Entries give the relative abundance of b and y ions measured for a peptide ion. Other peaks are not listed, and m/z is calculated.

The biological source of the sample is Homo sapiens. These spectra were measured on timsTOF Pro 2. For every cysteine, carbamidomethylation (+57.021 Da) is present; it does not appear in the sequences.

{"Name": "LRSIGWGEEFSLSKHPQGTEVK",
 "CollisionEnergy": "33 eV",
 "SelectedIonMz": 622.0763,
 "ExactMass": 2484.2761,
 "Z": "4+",
 "peak_list": [[379.706, 77, "y7 2+"], [450.240, 63, "b8 2+"], [470.309, 55, "b4"], [527.330, 56, "b5"], [533.293, 36, "y5"], [555.799, 63, "y10 2+"], [612.341, 41, "y11 2+"], [655.857, 70, "y12 2+"], [661.352, 33, "y6"], [713.409, 57, "b6"], [729.391, 55, "y13 2+"], [758.404, 57, "y7"], [770.431, 52, "b7"], [793.912, 100, "y14 2+"], [864.447, 60, "b15 2+"], [886.944, 54, "y16 2+"], [895.463, 30, "y8"], [899.473, 38, "b8"], [1023.558, 19, "y9"], [1028.516, 35, "b9"], [1110.590, 37, "y10"], [1262.616, 20, "b11"]]}

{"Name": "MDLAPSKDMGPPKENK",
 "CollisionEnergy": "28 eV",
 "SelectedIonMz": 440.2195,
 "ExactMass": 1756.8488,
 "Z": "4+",
 "peak_list": [[247.075, 39, "b2"], [390.198, 36, "y3"], [518.293, 84, "y4"], [572.295, 55, "y10 2+"], [615.346, 41, "y5"], [664.337, 95, "y12 2+"], [699.856, 89, "y13 2+"], [712.399, 53, "y6"], [769.420, 100, "y7"], [900.461, 45, "y8"], [1015.488, 28, "y9"], [1230.615, 46, "y11"]]}

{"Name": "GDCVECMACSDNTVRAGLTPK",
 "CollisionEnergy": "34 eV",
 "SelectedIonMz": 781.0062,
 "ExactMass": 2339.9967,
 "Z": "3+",
 "peak_list": [[333.086, 66, "b3"], [432.155, 49, "b4"], [528.812, 100, "y10 2+"], [561.197, 73, "b5"], [586.356, 62, "y6"], [629.841, 59, "y12 2+"], [709.856, 77, "y13 2+"], [721.228, 65, "b6"], [745.375, 67, "y14 2+"], [810.895, 52, "y15 2+"], [852.268, 67, "b7"], [890.911, 91, "y16 2+"], [955.432, 56, "y17 2+"], [1004.966, 51, "y18 2+"], [1049.427, 46, "b19 2+"], [1285.395, 35, "b11"]]}

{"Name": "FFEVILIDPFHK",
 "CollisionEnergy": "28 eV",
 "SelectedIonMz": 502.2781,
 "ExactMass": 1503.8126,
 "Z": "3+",
 "peak_list": [[264.650, 11, "y4 2+"], [284.172, 22, "y2"], [295.144, 24, "b2"], [322.164, 6, "y5 2+"], [424.187, 40, "b3"], [431.240, 17, "y3"], [435.248, 12, "y7 2+"], [491.790, 9, "y8 2+"], [523.255, 18, "b4"], [528.293, 100, "y4"], [541.324, 5, "y9 2+"], [605.845, 6, "y10 2+"], [636.339, 25, "b5"], [643.320, 62, "y5"], [679.379, 7, "y11 2+"], [749.423, 19, "b6"], [756.404, 48, "y6"], [869.488, 51, "y7"], [982.572, 13, "y8"], [1081.641, 4, "y9"], [1210.683, 4, "y10"]]}

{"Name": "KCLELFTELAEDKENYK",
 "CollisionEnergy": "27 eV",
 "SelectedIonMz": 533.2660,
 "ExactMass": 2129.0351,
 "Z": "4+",
 "peak_list": [[289.133, 55, "b2"], [398.695, 70, "y6 2+"], [402.217, 61, "b3"], [424.219, 36, "y3"], [446.733, 39, "b7 2+"], [498.735, 72, "y8 2+"], [531.260, 77, "b4"], [553.262, 33, "y4"], [555.277, 58, "y9 2+"], [619.799, 44, "y10 2+"], [644.344, 78, "b5"], [670.322, 100, "y11 2+"], [681.357, 18, "y5"], [791.412, 66, "b6"], [796.384, 49, "y6"], [925.426, 37, "y7"], [996.463, 29, "y8"], [1109.547, 57, "y9"]]}

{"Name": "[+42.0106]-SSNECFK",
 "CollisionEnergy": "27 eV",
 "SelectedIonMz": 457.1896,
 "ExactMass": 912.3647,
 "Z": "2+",
 "peak_list": [[294.181, 23, "y2"], [454.212, 38, "y3"], [460.167, 25, "b4"], [583.254, 18, "y4"], [697.297, 100, "y5"], [784.329, 35, "y6"]]}

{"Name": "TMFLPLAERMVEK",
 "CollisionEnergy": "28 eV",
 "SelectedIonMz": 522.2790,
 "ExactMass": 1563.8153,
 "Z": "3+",
 "peak_list": [[276.155, 47, "y2"], [536.795, 40, "y9 2+"], [593.337, 100, "y10 2+"], [666.871, 15, "y11 2+"], [703.385, 25, "b6"], [732.391, 57, "y12 2+"], [862.445, 29, "y7"], [975.529, 50, "y8"], [1072.582, 12, "y9"]]}

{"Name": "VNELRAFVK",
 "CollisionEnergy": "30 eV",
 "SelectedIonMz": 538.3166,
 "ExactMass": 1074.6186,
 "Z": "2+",
 "peak_list": [[214.119, 13, "b2"], [246.181, 10, "y2"], [343.161, 11, "b3"], [393.250, 4, "y3"], [456.245, 5, "b4"], [464.287, 17, "y4"], [612.346, 15, "b5"], [620.388, 22, "y5"], [683.383, 23, "b6"], [733.472, 39, "y6"], [830.452, 100, "b7"], [862.515, 51, "y7"], [929.520, 71, "b8"], [976.557, 59, "y8"]]}

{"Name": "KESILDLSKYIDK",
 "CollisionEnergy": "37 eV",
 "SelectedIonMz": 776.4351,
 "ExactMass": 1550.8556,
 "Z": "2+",
 "peak_list": [[262.140, 100, "y2"], [345.177, 98, "b3"], [375.224, 78, "y3"], [458.261, 40, "b4"], [538.287, 64, "y4"], [571.345, 51, "b5"], [666.382, 55, "y5"], [686.372, 85, "b6"], [753.414, 41, "y6"], [799.456, 57, "b7"], [866.498, 48, "y7"], [981.525, 48, "y8"], [1014.583, 36, "b9"], [1094.609, 27, "y9"], [1207.693, 33, "y10"], [1290.730, 24, "b11"], [1294.725, 41, "y11"], [1423.768, 73, "y12"]]}

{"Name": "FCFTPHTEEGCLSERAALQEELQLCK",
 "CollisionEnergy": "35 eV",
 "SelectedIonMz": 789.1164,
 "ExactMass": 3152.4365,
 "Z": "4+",
 "peak_list": [[308.106, 70, "b2"], [420.228, 95, "y3"], [455.175, 57, "b3"], [510.716, 100, "b8 2+"], [548.286, 38, "y4"], [556.222, 54, "b4"], [661.370, 35, "y5"], [729.890, 89, "y12 2+"], [790.334, 19, "b6"], [790.413, 56, "y6"], [794.412, 31, "y13 2+"], [837.928, 78, "y14 2+"], [919.455, 47, "y7"], [997.430, 90, "b17 2+"], [1002.996, 72, "y17 2+"], [1020.424, 18, "b8"], [1047.514, 58, "y8"], [1053.972, 25, "b18 2+"], [1067.517, 34, "y18 2+"], [1118.001, 68, "b19 2+"], [1132.038, 66, "y19 2+"], [1149.467, 49, "b9"], [1182.523, 54, "b20 2+"], [1182.562, 52, "y20 2+"], [1206.488, 48, "b10"], [1251.092, 81, "y21 2+"], [1299.618, 57, "y22 2+"], [1302.672, 46, "y11"], [1424.157, 99, "b24 2+"]]}

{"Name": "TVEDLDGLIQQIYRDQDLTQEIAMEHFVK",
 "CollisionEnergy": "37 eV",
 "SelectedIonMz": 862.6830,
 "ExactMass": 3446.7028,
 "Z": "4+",
 "peak_list": [[330.166, 46, "b3"], [330.179, 42, "y5 2+"], [445.193, 52, "b4"], [530.309, 46, "y4"], [558.277, 46, "b5"], [616.311, 25, "y10 2+"], [659.351, 38, "y5"], [666.834, 42, "y11 2+"], [673.304, 41, "b6"], [723.376, 52, "y12 2+"], [730.325, 32, "b7"], [790.392, 39, "y6"], [844.919, 52, "y14 2+"], [861.429, 69, "y7"], [956.494, 25, "b9"], [974.513, 30, "y8"], [1001.989, 40, "b17 2+"], [1058.531, 100, "b18 2+"], [1062.015, 36, "y17 2+"], [1084.552, 47, "b10"], [1103.555, 34, "y9"], [1109.055, 44, "b19 2+"], [1118.557, 30, "y18 2+"], [1182.586, 62, "y19 2+"], [1212.611, 30, "b11"], [1231.614, 15, "y10"], [1246.616, 29, "y20 2+"], [1303.158, 23, "y21 2+"], [1332.662, 4, "y11"]]}